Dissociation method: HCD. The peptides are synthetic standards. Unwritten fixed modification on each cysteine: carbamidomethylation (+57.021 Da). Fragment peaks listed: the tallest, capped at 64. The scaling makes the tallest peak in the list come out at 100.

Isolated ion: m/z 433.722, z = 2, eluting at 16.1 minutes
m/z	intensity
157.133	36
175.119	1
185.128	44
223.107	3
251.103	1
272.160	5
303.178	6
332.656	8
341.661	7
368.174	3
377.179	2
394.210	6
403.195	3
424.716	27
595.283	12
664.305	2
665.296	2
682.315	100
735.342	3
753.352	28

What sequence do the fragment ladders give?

Precursor m/z 433.722, charge 2+, neutral mass 865.429 Da.

The y ions, taken from the C-terminus, build up from water plus a proton (19.018):
y1 175.119: +156.101 = R
y2 303.178: +128.059 = Q
y4 595.283: +292.105 = a gap that may be E + Y (this step gives no order)
y5 682.315: +87.032 = S
y6 753.352: +71.037 = A
Beyond the last y ion, up to the whole peptide (MH+): 113.08 = L/I

b-ion ladder, read starting at the N-terminus, from a single proton (1.007):
b2 185.128: +184.121 = a gap that may be A + L/I (this step gives no order)
b3 272.160: +87.032 = S

These singly charged ions give only part of the sequence: LAS[gap 292.105]QR. L = Leu or Ile.

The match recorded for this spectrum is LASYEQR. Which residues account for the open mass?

YE accounts for the 292.105 gap (calc. 292.106).
The whole peptide comes to 865.429 Da, against 865.429 measured.

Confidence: very high
Annotated peaks: 175.12 = y1 | 303.18 = y2 | 595.28 = y4 | 682.32 = y5 | 341.66 = y5++ | 753.35 = y6 | 377.18 = y6++ | 185.13 = b2 | 272.16 = b3 | 664.31 = y5-H2O | 332.66 = y5-H2O++ | 735.34 = y6-H2O | 368.17 = y6-H2O++ | 157.13 = a2 | 424.72 = precursor-H2O++ | 223.11 = int(SY-CO) | 251.10 = int(SY)